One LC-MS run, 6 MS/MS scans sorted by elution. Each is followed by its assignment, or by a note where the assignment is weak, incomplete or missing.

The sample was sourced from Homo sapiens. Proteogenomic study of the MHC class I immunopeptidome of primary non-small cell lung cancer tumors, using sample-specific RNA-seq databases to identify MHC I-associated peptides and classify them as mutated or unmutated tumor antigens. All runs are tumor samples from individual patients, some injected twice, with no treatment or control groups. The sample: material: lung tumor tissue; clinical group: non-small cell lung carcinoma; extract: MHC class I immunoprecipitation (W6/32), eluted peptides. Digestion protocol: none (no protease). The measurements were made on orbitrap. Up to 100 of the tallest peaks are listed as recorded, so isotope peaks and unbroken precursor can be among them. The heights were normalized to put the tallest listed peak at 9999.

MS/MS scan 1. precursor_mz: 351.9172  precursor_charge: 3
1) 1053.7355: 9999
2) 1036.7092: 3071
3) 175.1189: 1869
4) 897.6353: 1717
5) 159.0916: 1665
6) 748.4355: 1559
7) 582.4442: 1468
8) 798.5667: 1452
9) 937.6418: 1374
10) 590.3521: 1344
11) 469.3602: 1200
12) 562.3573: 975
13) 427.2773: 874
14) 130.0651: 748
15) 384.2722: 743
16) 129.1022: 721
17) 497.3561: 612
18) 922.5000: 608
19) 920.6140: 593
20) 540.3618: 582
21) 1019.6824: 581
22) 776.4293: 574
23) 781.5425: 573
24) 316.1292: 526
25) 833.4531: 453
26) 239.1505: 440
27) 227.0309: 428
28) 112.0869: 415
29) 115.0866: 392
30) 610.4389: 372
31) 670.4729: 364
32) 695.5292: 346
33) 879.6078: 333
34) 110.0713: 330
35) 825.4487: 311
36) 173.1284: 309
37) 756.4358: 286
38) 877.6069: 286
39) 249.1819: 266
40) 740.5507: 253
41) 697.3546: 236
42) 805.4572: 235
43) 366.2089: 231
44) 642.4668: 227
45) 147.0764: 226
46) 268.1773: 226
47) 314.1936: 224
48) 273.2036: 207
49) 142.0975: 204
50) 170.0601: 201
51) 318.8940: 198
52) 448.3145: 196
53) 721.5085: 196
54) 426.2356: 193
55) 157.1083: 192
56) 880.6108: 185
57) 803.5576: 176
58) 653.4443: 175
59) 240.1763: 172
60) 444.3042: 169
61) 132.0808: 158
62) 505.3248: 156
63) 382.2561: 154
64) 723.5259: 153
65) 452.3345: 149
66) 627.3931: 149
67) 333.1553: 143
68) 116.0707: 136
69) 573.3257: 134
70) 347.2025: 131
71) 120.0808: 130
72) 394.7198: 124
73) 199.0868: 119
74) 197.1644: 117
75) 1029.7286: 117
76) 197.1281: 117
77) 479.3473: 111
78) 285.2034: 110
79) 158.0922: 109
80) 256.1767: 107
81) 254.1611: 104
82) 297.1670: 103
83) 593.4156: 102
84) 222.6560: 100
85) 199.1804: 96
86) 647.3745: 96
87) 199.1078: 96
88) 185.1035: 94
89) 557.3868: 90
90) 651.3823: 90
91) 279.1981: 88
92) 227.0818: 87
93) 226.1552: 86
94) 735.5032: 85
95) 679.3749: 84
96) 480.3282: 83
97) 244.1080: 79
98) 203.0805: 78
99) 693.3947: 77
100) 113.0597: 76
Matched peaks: y(1) = 175.1189, y(3) = 444.3042, y(3)++ = 222.6560, y(4) = 557.3868, y(4)++ = 279.1981, y(5) = 670.4729, y(6) = 798.5667, y(7)+++ = 318.8940, b(2) = 256.1767, b(3) = 384.2722, b(4) = 497.3561, b(4)++ = 249.1819, b(5) = 610.4389, b(6) = 723.5259, y(1)-H2O = 157.1083, y(1)-NH3 = 158.0922, y(2)-NH3 = 314.1936, y(3)-NH3 = 427.2773, y(4)-NH3 = 540.3618, y(5)-NH3 = 653.4443, y(6)-NH3 = 781.5425, y(7)-NH3 = 937.6418, b(2)-NH3 = 239.1505, b(2)-NH3++ = 120.0808, b(4)-H2O = 479.3473, b(4)-NH3 = 480.3282, b(4)-H2O++ = 240.1763, b(5)-NH3 = 593.4156, a(4) = 469.3602, a(5) = 582.4442, a(6) = 695.5292, precursor = 1053.7355, R-NH3 immonium = 112.0869
Top hit: VRKLIIRR
Match confidence: 0.65
Next best: VRKLILRR - 0.30
Precursor neutral mass: 1052.730 Da

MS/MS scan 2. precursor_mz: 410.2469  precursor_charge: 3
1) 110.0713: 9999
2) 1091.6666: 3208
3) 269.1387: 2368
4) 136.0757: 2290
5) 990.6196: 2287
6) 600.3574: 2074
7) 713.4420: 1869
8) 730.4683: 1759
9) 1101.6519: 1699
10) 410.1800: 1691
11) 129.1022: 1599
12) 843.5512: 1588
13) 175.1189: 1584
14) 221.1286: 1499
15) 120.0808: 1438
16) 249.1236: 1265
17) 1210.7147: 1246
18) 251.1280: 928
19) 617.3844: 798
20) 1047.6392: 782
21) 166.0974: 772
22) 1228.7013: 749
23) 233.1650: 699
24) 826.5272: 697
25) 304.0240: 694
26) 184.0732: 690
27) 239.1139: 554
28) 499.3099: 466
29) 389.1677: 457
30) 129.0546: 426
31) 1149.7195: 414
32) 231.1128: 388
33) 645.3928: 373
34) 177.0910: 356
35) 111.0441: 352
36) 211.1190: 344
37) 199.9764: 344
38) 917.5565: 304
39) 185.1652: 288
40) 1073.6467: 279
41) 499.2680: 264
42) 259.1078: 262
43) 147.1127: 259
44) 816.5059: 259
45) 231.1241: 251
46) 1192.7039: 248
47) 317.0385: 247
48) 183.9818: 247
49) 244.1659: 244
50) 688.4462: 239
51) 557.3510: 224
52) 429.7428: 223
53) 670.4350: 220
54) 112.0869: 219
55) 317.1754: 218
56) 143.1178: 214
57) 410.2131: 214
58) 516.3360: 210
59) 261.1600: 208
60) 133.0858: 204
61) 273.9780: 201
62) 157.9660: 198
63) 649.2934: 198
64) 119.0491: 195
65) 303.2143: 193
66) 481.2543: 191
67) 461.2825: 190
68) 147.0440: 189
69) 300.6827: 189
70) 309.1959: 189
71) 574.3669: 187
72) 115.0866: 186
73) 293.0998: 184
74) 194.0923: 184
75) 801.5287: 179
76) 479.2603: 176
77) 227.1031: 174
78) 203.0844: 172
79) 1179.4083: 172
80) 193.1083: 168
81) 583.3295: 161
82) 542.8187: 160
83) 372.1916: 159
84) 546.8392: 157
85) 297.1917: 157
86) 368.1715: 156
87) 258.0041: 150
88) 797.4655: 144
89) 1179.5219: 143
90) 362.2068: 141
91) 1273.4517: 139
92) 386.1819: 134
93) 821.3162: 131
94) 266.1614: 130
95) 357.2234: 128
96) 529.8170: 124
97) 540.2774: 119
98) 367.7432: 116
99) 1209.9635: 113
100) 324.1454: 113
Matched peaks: y(1) = 175.1189, y(2) = 303.2143, y(4) = 516.3360, y(5) = 617.3844, y(5)++ = 309.1959, y(6) = 730.4683, y(7) = 843.5512, y(8) = 990.6196, y(9) = 1091.6666, b(2) = 239.1139, b(3) = 386.1819, b(4) = 499.2680, y(4)-NH3 = 499.3099, y(5)-NH3 = 600.3574, y(5)-NH3++ = 300.6827, y(6)-NH3 = 713.4420, y(6)-NH3++ = 357.2234, y(7)-NH3 = 826.5272, b(3)-H2O = 368.1715, b(4)-H2O = 481.2543, a(2) = 211.1190, int TF-CO = 221.1286, int TF-H2O = 231.1128, int FI-CO = 233.1650, int TF = 249.1236, int FI = 261.1600, int TFI = 362.2068, H immonium = 110.0713, R-NH3 immonium = 112.0869, F immonium = 120.0808
Top hit: HTFIITGRKR
Match confidence: 0.99
Next best: -
Calculated monoisotopic mass: 1227.7200 Da | Share of listed intensity explained: 55% | Backbone bonds with an ion: 8 of 9 | Organism: Homo sapiens | Precursor neutral mass: 1227.719 Da

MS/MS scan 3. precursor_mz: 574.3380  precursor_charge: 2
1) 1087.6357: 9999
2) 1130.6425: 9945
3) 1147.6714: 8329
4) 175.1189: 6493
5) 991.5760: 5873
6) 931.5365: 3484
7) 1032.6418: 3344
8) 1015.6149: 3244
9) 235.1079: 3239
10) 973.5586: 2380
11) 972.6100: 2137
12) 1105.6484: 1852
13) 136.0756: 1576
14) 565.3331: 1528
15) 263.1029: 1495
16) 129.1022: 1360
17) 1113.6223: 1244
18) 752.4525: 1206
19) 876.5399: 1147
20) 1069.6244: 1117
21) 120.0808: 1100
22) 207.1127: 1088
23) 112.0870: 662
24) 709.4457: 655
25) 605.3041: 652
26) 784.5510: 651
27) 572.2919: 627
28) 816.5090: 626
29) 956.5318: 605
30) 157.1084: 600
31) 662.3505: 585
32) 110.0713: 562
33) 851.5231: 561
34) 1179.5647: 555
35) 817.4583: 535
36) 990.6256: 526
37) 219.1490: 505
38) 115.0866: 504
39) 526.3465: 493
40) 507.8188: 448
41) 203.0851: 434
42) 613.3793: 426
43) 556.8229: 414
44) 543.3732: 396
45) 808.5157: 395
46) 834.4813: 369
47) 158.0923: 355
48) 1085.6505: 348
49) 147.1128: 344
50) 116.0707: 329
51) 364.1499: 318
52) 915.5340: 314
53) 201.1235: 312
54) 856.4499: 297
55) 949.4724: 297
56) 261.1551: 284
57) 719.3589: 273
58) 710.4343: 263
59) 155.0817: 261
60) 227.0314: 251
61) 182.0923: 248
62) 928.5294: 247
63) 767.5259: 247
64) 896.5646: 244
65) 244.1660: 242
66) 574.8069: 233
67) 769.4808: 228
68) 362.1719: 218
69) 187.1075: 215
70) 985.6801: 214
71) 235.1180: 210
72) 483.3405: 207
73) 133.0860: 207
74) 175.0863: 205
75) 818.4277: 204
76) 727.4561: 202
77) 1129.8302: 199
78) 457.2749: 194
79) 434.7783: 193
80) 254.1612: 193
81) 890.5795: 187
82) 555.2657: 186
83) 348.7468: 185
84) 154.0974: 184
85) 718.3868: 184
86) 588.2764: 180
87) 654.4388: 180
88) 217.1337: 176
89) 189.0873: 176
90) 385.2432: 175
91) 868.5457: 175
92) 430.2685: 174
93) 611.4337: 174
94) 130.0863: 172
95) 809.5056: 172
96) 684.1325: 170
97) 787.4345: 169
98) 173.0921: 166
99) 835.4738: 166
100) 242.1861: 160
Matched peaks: y(1) = 175.1189, y(4) = 543.3732, y(8) = 1032.6418, b(2) = 263.1029, b(3) = 362.1719, b(5) = 605.3041, b(6) = 718.3868, b(7) = 817.4583, b(8) = 973.5586, y(1)-H2O = 157.1084, y(1)-NH3 = 158.0923, y(4)-NH3 = 526.3465, y(6)-NH3 = 769.4808, y(6)-NH3++ = 385.2432, y(7)-NH3 = 868.5457, y(7)-NH3++ = 434.7783, y(8)-NH3 = 1015.6149, y(8)-H2O++ = 507.8188, b(5)-NH3 = 588.2764, b(8)-NH3 = 956.5318, a(2) = 235.1079, precursor-H2O++ = 565.3331, precursor = 1147.6714, R-NH3 immonium = 112.0870, F immonium = 120.0808
Top hit: DFVSRIVRR
Match confidence: 0.99
Next best: -
Calculated monoisotopic mass: 1146.6622 Da | Share of listed intensity explained: 38% | Backbone bonds with an ion: 7 of 8 | Organism: Homo sapiens | Precursor neutral mass: 1146.661 Da

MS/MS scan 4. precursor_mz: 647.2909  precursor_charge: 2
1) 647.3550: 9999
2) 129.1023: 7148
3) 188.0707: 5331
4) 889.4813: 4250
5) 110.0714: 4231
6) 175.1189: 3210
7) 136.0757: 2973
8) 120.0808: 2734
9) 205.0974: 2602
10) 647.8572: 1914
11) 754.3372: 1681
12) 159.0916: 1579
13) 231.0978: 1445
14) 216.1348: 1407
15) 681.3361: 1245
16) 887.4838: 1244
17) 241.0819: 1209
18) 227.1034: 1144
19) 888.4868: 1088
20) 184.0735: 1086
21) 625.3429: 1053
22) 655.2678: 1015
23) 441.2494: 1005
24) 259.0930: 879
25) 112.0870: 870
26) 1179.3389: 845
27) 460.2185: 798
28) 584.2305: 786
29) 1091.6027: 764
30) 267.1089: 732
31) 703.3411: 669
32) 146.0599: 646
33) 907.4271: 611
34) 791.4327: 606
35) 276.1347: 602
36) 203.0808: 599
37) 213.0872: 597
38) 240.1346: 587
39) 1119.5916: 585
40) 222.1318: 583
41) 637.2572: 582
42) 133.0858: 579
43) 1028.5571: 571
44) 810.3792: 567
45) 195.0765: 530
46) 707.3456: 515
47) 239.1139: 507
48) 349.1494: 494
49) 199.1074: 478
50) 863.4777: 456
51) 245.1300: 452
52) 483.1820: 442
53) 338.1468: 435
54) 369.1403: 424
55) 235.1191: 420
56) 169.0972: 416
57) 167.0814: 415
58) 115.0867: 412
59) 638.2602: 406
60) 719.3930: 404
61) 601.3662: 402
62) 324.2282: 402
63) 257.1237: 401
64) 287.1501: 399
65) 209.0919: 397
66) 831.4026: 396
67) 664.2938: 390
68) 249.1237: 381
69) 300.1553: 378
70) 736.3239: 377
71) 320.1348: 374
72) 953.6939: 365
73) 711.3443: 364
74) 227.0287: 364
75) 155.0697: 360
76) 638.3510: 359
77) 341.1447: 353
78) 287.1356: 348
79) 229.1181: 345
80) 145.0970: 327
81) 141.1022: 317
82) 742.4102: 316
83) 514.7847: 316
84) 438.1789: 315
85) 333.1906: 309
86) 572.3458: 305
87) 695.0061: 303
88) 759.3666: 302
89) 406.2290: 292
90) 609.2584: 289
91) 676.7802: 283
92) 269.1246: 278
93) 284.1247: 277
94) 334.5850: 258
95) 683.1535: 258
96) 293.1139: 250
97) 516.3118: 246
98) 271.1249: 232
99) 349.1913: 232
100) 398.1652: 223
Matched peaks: y(1) = 205.0974, y(2) = 276.1347, b(4) = 483.1820, b(5) = 584.2305, b(6) = 655.2678, b(7) = 754.3372, b(6)-H2O = 637.2572, b(7)-H2O = 736.3239, H immonium = 110.0714, Y immonium = 136.0757, W immonium = 159.0916, b(6)-H2O isotope = 638.2602
Top hit: SEEHTAVYTAW
Match confidence: 0.99
Next best: -
Calculated monoisotopic mass: 1292.5673 Da | Share of listed intensity explained: 18% | Backbone bonds with an ion: 6 of 10 | Organism: Homo sapiens | Precursor neutral mass: 1292.567 Da

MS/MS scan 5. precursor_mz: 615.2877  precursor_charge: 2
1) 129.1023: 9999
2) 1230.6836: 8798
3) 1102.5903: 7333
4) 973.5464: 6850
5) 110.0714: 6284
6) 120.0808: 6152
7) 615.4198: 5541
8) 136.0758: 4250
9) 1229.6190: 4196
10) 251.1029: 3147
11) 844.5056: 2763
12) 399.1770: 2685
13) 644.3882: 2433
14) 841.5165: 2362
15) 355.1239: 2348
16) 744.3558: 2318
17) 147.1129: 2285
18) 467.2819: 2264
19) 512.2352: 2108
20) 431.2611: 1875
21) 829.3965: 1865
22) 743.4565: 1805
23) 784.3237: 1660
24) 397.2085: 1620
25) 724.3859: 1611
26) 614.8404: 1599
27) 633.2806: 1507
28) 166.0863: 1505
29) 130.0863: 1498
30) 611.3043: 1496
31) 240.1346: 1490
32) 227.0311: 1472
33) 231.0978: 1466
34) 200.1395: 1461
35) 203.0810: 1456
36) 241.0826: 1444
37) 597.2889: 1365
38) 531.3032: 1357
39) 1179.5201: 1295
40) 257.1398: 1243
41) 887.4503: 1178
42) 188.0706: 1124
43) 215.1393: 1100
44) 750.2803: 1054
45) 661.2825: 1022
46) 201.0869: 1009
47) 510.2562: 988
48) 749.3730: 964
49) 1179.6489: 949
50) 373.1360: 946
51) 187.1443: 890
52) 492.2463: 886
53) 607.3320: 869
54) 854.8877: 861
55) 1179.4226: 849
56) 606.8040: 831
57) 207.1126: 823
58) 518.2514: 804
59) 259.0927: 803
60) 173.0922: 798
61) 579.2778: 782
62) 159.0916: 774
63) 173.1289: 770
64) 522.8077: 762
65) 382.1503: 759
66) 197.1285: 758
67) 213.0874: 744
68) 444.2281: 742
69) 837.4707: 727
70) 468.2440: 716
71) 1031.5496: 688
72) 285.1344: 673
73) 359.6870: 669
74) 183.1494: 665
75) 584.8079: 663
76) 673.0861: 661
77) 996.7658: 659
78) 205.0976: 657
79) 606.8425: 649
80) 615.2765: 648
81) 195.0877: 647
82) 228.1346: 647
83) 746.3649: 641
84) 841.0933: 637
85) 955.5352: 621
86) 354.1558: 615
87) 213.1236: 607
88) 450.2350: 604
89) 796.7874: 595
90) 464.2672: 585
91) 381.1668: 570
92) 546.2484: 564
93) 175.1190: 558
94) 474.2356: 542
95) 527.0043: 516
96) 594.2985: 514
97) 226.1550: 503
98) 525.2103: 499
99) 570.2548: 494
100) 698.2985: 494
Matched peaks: y(1) = 166.0863, y(4) = 510.2562, y(5) = 597.2889, y(6) = 744.3558, b(2) = 259.0927, b(3) = 373.1360, y(4)-H2O = 492.2463, y(5)-H2O = 579.2778, b(2)-H2O = 241.0826, b(3)-H2O = 355.1239, a(2) = 231.0978, F immonium = 120.0808
Top hit: EENIFSKESF
Match confidence: 0.90
Next best: -
Calculated monoisotopic mass: 1228.5612 Da | Share of listed intensity explained: 13% | Backbone bonds with an ion: 6 of 9 | Organism: Homo sapiens | Precursor neutral mass: 1228.561 Da

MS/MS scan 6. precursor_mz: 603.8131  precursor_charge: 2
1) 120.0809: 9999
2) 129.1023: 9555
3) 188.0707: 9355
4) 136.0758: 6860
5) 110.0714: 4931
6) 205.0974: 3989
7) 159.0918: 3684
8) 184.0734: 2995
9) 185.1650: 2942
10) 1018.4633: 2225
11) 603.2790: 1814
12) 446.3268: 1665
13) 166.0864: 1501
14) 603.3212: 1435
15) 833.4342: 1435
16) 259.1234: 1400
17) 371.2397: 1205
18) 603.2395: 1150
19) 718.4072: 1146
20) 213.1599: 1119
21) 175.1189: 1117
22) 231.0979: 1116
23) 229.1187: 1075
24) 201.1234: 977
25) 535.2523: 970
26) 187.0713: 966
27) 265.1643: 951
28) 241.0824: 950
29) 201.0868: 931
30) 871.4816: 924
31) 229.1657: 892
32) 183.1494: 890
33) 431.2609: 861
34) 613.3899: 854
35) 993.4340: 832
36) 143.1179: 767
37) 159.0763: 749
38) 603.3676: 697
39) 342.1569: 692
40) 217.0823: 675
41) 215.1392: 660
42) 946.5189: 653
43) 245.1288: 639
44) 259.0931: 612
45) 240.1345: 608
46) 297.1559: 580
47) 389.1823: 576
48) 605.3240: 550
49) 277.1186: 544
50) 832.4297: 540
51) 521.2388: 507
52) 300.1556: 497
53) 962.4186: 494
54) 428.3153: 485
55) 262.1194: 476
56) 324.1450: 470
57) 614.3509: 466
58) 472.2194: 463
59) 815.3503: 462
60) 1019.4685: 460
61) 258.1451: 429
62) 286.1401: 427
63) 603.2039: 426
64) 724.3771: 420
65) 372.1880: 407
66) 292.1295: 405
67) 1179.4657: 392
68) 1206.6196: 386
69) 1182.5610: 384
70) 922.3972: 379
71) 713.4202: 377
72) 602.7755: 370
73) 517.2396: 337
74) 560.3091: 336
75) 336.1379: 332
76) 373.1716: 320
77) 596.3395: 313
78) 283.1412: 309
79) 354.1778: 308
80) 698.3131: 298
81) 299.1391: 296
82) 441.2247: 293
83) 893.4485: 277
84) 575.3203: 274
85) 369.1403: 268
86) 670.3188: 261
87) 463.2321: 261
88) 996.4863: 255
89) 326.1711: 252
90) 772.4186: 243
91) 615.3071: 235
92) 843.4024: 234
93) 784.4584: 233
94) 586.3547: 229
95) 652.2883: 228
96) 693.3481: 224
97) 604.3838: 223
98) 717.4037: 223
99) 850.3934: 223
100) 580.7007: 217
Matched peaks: y(1) = 205.0974, y(2) = 336.1379, b(2) = 187.0713, b(3) = 286.1401, b(4) = 373.1716, b(6) = 614.3509, b(7) = 713.4202, b(8) = 784.4584, b(9) = 871.4816, b(6)-H2O = 596.3395, a(2) = 159.0763, a(3) = 258.1451, a(6) = 586.3547, precursor = 1206.6196, W immonium = 159.0918
Top hit: GEVSKIVASMW
Match confidence: 0.90
Next best: -
Calculated monoisotopic mass: 1205.6114 Da | Share of listed intensity explained: 12% | Backbone bonds with an ion: 8 of 10 | Precursor neutral mass: 1205.612 Da